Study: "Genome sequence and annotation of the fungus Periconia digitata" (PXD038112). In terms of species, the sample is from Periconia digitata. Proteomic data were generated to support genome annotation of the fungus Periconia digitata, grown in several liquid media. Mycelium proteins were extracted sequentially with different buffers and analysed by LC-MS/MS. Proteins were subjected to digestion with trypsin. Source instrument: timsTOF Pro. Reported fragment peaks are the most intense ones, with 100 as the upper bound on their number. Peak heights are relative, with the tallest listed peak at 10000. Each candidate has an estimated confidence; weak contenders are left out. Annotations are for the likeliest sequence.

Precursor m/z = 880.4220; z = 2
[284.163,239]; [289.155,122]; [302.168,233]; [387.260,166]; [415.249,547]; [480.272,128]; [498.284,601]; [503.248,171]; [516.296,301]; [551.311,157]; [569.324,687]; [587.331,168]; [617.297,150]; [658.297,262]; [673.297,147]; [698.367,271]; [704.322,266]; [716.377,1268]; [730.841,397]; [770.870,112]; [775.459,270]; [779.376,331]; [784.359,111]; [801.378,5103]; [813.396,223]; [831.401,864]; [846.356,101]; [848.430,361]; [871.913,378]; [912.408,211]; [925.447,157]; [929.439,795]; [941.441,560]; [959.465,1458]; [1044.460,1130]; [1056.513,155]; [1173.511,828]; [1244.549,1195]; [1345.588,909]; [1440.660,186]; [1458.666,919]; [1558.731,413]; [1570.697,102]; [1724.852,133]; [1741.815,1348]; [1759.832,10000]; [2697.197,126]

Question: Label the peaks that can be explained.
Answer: y2 289.155; y4 503.248; y5 617.297; y6 704.322; y7 801.378; y8 929.439; y9 1044.460; y10 1173.511; y11 1244.549; y12 1345.588; y12++ 673.297; y13 1458.666; y14++ 779.376; b3 302.168; b4 415.249; b5 516.296; b6 587.331; b7 716.377; b8 831.401; b9 959.465; b10 1056.513; y7-NH3 784.359; y8-NH3 912.408; y13-H2O 1440.660; y14-NH3++ 770.870; b3-H2O 284.163; b5-H2O 498.284; b6-H2O 569.324; b7-H2O 698.367; b8-H2O 813.396; b9-H2O 941.441; a4 387.260; p-NH3++ 871.913; p 1759.832

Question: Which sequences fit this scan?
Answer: TTVLTAEDQPSNDVNR, probability 0.99

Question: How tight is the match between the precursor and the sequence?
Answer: The error is -5.1 ppm, given a calculated m/z of 880.4265.

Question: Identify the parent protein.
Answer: Uncharacterized protein (PDIGIT_LOCUS14825, A0A9W4USZ4), residues 81 to 96.

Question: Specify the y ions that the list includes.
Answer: y2, y4, y5, y6, y7, y8, y9, y10, y11, y12, y13 and y14.